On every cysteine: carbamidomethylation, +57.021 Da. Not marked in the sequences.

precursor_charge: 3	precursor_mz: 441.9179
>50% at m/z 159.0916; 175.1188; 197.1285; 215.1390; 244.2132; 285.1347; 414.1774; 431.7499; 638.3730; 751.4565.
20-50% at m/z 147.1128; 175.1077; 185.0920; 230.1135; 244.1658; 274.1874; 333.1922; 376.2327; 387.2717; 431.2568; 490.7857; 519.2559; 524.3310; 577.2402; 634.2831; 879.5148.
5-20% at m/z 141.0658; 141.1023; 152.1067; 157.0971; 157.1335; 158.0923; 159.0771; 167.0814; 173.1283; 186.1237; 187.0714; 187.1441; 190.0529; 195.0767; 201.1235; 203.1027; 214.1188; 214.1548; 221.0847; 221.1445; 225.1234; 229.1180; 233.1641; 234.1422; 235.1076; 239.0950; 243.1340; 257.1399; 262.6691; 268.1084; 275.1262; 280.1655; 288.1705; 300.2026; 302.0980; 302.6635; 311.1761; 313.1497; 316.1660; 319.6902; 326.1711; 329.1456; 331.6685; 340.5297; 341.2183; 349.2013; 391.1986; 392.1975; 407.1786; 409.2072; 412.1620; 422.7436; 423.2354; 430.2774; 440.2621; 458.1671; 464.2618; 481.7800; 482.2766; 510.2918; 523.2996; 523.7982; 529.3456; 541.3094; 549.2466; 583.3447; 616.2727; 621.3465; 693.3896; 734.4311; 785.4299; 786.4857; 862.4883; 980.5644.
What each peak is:
215.14	a2
638.37	y5
751.46	y6
431.75	y7-17^2
175.12	y1
490.79	y8^2
524.33	y4
387.27	y3
879.51	y7
274.19	y2
376.23	y6^2
541.31	y9^2
262.67	y4^2
319.69	y5^2
225.12	b2-18
440.26	y7^2
326.17	b3-18
862.49	y7-17
464.26	int NHLV
243.13	b2
482.28	y8-17^2
311.18	y5-17^2
621.35	y5-17
481.78	y8-18^2
158.09	y1-17
980.56	y8
734.43	y6-17
Proposed sequence: ELTTQINHLVR - very high
PTMs: none
Formula: C57H98N18O18
Precursor error: +0.9 ppm
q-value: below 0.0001
Protein match: AIG1 family protein, putative (EHI_180390, C4M288)
Location: 240-250
Taxon: Entamoeba histolytica
Stretches of unproven order: E1-L2
Likely co-fragmented peptide: FHEYIDGEWK (3+, m/z 441.87): y1 147.11, b2 285.13, y2 333.19, b3 414.18, y4 519.26, b4 577.24, y5 634.28

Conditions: The sample is from Entamoeba histolytica HM-1:IMSS. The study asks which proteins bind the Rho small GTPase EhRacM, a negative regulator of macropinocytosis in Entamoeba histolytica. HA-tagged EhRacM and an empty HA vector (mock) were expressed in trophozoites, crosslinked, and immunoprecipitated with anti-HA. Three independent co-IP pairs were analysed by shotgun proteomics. Conditions of this sample: strain: HM-1:IMSS; material: trophozoites; genotype: empty vector (pEhEx-HA mock); treatment: DSP crosslinking; medium: BIS medium; extract: anti-HA co-immunoprecipitation eluate. Proteolysis: trypsin. Spectra from Orbitrap Fusion Lumos.